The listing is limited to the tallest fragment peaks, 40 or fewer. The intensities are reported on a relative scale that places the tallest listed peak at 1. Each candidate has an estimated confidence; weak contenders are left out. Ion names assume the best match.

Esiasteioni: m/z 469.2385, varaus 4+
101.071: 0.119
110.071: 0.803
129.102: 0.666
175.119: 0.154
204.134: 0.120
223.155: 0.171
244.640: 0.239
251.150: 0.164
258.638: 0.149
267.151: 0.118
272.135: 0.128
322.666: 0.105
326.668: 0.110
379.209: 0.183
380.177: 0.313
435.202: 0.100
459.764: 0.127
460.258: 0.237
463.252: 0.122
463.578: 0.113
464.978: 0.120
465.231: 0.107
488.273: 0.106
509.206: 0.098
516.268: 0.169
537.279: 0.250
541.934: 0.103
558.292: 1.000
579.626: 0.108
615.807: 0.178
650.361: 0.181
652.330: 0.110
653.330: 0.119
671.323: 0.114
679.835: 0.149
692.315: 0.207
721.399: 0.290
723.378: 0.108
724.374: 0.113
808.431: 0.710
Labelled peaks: 204.134: y2; 435.202: y4; 558.292: y9²⁺; 615.807: y10²⁺; 679.835: y11²⁺; 541.934: y14³⁺; 579.626: y15³⁺; 251.150: b2; 379.209: b4; 516.268: b5; 258.638: b5²⁺; 322.666: b6²⁺; 380.177: b7²⁺; 129.102: y1-H2O; 671.323: y11-NH3²⁺; 223.155: a2; 488.273: a5; 464.978: parent-NH3⁴⁺; 101.071: immonium Q; 110.071: immonium H; 465.231: parent-NH3⁴⁺ 13C
Candidate: HLAGHQDPWRIQGC[+71.0371]GK 75%

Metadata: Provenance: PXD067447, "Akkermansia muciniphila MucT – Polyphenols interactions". Material from Akkermansia muciniphila ATCC BAA-835 was analysed. Sample conditions: strain: MucT (ATCC BAA-835); material: cells; medium: basal medium; treatment: vehicle control; time: 12 h. Digestion: trypsin. MS instrument: Orbitrap Exploris 480 | fragmentation: HCD.